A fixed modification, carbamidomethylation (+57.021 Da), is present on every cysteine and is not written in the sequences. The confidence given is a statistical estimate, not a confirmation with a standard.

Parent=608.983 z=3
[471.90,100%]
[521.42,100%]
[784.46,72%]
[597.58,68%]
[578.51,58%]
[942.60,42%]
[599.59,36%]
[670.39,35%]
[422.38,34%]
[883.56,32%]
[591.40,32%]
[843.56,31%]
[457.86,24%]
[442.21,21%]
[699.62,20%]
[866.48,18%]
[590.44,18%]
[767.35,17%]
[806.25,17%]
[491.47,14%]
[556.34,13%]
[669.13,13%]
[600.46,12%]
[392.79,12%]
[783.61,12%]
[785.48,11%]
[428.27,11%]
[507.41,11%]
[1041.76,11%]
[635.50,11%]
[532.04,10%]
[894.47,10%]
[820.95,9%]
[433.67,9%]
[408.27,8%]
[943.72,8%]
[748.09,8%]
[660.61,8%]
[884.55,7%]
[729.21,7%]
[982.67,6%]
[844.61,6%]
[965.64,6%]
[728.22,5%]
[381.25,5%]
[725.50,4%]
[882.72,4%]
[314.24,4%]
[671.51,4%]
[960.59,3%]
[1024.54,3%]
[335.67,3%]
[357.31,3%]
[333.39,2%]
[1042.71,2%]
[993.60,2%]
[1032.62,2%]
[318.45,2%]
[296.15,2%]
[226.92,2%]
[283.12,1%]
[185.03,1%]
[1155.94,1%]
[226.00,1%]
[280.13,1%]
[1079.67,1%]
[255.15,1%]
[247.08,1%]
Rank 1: ITHHPSGIVVNNQNER[Label:13C(6)15N(4)] (prob. 0.99)
Modified residues: a heavy SILAC label on R16
Monoisotopic mass: 1823.9266 Da
Cleavages seen: 10 of 15
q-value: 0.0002
Species: Staphylococcus aureus
Fragment matches: 314.24 is y2, 335.67 is y5++, 392.79 is y6++, 422.38 is b8++, 428.27 is y3, 442.21 is y7++, 471.90 is b9++, 521.42 is b10++, 556.34 is y4, 578.51 is b11++, 635.50 is b12++, 669.13 is y12++, 670.39 is y5, 671.51 is y5 isotope, 699.62 is b13++, 767.35 is y6-NH3, 784.46 is y6, 785.48 is y6 isotope, 806.25 is y14++, 820.95 is b15++, 843.56 is b8, 844.61 is b8 isotope, 866.48 is y7-NH3, 883.56 is y7, 884.55 is y7 isotope, 942.60 is b9, 943.72 is b9 isotope, 965.64 is y8-NH3, 982.67 is y8, 1041.76 is b10, 1042.71 is b10 isotope

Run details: In terms of species, the sample is from Staphylococcus aureus subsp. aureus str. Newman. Sample conditions: strain: Newman; material: cells; medium: chemically defined medium without methionine; treatment: methionine addition after methionine deprivation; dose: 10 mM methionine. Proteolysis: trypsin. The fragment scans are low resolution (about ±0.5 m/z).